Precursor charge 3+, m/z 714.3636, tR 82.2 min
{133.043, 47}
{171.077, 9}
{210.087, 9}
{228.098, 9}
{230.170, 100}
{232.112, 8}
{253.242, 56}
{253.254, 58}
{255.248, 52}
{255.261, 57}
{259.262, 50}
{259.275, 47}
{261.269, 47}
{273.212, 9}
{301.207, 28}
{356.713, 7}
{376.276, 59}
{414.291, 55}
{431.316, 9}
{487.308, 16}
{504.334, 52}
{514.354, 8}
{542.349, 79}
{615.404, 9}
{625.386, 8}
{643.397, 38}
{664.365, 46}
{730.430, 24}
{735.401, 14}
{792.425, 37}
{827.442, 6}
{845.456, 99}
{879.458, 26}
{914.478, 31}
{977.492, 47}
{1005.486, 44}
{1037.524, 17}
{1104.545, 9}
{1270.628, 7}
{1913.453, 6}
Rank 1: [TMT6plex]-ALQTSDC[Carbamidomethyl]VGTSGAC[Carbamidomethyl]QK[TMT6plex]
ID confidence: secure
Alternatives: none in contention
PTMs: a TMT 6/10/11-plex tag on the N-terminus, carbamidomethylation on C7, carbamidomethylation on C14 and a TMT 6/10/11-plex tag on K16; Chemical formula: C81[13C]8H151N23[15N]2O31S2; Calculated monoisotopic mass: 2140.0658 Da; Mass error: +1.5 ppm; Explained intensity: 65%; Backbone bonds with an ion: 14 of 15; From protein: Insulin-like growth factor 2 receptor (MGAL_10B031949, A0A8B6CYI6); Position in protein: 1551-1566; Taxon: Mytilus galloprovincialis; Observed mass: 2140.069 Da
Peak assignments: 133.043 (imm. C(cam)), 230.170 (whole tag), 273.212 (a1), 301.207 (b1), 376.276 (y1), 414.291 (b2), 487.308 (y2-NH3), 504.334 (y2), 514.354 (a3), 542.349 (b3), 615.404 (a4), 625.386 (b4-H2O), 643.397 (b4), 664.365 (y3), 730.430 (b5), 735.401 (y4), 792.425 (y5), 827.442 (b6-H2O), 845.456 (b6), 879.458 (y6), 977.492 (a7), 1005.486 (b7), 1037.524 (y8)

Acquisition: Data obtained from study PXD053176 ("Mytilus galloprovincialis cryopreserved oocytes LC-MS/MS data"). Organism: Mytilus galloprovincialis. Sample details: material: oocytes; multiplexed conditions: seawater control, DMSO 1.5 M, ethylene glycol 1.5 M, each cryoprotectant with flash freezing or monitored slow freezing; fraction: 4. Digestion enzyme: trypsin. Measurements were performed with LTQ Orbitrap Elite as the instrument.